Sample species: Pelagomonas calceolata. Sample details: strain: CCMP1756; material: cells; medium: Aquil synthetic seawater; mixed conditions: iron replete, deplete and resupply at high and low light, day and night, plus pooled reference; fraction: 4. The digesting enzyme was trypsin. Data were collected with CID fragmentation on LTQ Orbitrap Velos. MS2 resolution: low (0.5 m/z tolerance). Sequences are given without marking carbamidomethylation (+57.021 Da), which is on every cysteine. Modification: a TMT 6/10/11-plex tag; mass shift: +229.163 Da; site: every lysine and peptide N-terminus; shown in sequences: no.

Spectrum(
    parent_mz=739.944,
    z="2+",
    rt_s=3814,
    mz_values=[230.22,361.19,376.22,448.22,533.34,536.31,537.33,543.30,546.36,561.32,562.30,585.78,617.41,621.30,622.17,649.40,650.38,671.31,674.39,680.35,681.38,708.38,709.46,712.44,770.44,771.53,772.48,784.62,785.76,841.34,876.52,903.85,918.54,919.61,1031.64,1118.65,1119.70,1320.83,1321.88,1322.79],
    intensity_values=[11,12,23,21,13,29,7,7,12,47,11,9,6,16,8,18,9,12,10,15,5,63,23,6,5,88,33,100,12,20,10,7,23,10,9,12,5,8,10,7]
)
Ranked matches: {"MSLFPGAGLK": "very high, 99%"}
Modifications: only the fixed ones; Elemental formula: C63[13C]8H117N13[15N]2O16S; Theoretical neutral mass: 1477.8733 Da; Cleavages seen: 8 of 9; Protein match: Tudor domain-containing protein (PECAL_5P26780, A0A8J2X3Z7); Position in protein: 449-458
Explained peaks: 361.19 [b1+]; 376.22 [y1+]; 448.22 [b2+]; 533.34 [a3+]; 543.30 [b3-H2O+]; 546.36 [y3+]; 561.32 [b3+]; 562.30 [b3+ M+1]; 617.41 [y4+]; 674.39 [y5+]; 680.35 [a4+]; 708.38 [b4+]; 709.46 [b4+ M+1]; 771.53 [y6+]; 772.48 [y6+ M+1]; 918.54 [y7+]; 919.61 [y7+ M+1]; 1031.64 [y8+]; 1118.65 [y9+]; 1119.70 [y9+ M+1]